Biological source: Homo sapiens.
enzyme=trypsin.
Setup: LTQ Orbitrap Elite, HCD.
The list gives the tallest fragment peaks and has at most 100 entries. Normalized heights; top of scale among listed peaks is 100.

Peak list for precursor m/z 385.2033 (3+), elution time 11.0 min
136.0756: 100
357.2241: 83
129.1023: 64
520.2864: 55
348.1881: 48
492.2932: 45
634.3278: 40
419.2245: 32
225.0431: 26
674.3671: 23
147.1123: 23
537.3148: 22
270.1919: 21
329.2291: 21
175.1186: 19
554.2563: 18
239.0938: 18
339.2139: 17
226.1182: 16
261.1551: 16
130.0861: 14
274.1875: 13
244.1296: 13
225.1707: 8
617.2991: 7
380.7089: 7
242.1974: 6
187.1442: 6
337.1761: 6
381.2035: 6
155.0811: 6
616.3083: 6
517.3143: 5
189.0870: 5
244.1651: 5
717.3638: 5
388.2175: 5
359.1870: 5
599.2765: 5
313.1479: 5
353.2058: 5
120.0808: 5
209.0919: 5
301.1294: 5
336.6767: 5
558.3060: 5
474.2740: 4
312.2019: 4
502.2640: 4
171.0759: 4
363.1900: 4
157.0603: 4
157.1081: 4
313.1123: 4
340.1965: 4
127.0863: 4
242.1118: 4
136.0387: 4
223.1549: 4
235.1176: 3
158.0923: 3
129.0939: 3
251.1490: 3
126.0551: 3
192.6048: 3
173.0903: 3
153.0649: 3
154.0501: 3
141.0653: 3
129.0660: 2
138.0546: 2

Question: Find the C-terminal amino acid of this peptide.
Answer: K, lysine.

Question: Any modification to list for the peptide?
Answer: The answer is no.

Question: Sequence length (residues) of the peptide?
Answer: 10 residues in total.

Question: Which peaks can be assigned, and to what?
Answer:
147.1123	y1 +K
261.1551	y2 +N
348.1881	y3 +S
419.2245	y4 +A
270.1919	b2 +RL
357.2241	b3 +S
520.2864	b4 +Y
634.3278	b5 +N
129.1023	y1-H2O
130.0861	y1-NH3
244.1296	y2-NH3
502.2640	y5-H2O
127.0863	b2-NH3(2+)
339.2139	b3-H2O
340.1965	b3-NH3
617.2991	b5-NH3
717.3638	b6-H2O
359.1870	b6-H2O(2+)
242.1974	a2
329.2291	a3
492.2932	a4
155.0811	internal TA-H2O
173.0903	internal TA
136.0756	Y immonium

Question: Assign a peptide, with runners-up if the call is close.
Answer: {"RLSYNTASNK": "very strong, 99%"}

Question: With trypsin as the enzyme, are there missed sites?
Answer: Cleavage was missed after R1, for a total of 1.

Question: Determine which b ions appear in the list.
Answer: b2, b3, b4 and b5.